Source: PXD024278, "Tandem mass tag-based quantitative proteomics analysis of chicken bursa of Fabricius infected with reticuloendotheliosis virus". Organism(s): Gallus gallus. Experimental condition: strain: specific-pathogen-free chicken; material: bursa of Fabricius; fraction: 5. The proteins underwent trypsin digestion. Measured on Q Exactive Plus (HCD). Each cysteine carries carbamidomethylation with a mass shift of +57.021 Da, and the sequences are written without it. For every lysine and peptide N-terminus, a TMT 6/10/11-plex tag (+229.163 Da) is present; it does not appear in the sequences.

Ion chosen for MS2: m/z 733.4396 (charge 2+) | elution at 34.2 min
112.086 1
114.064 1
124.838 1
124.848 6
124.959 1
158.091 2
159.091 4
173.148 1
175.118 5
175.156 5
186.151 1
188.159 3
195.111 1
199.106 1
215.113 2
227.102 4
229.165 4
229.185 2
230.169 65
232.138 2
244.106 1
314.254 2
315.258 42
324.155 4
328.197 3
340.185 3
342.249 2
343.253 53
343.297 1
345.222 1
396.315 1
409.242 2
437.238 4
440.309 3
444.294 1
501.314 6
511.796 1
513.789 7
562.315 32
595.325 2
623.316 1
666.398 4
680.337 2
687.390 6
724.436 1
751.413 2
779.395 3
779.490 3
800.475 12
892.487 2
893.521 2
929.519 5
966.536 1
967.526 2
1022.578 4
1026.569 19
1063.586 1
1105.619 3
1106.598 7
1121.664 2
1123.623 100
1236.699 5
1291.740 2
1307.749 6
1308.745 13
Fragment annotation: y1+ = 175.118, y2+ = 232.138, y3+ = 345.222, y4+ = 444.294, y5+ = 501.314, y6+ = 687.390, y7+ = 800.475, y8+ = 929.519, y9+ = 1026.569, y9++ = 513.789, y10+ = 1123.623, y10++ = 562.315, b1+ = 343.253, b2+ = 440.309, b4+ = 666.398, b5+ = 779.490, b7+ = 1022.578, b8+ = 1121.664, b10+ = 1291.740, y1-NH3+ = 158.091, y2-NH3+ = 215.113, y3-NH3+ = 328.197, y10-H2O+ = 1105.619, y10-NH3+ = 1106.598, a1+ = 315.258, parent-H2O++ = 724.436, int. PP = 195.111, int. PE-CO = 199.106, int. PE = 227.102, int. WG = 244.106, int. PPE = 324.155, int. PEL = 340.185, int. PPEL = 437.238, int. PPELW = 623.316, int. PPELWG = 680.337, imm R-NH3 = 112.086, imm W = 159.091, whole tag = 230.169
Putative peptide: LPPELWGVLGR
Chance of being right: 0.99
Chemical formula: C67[13C]4H113N16[15N]O16
Theoretical neutral mass: 1464.8656 Da
Matched intensity: 85%
Cleavages seen: 10 of 10
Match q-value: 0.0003
Organism: Gallus gallus
Stretches of unproven order: none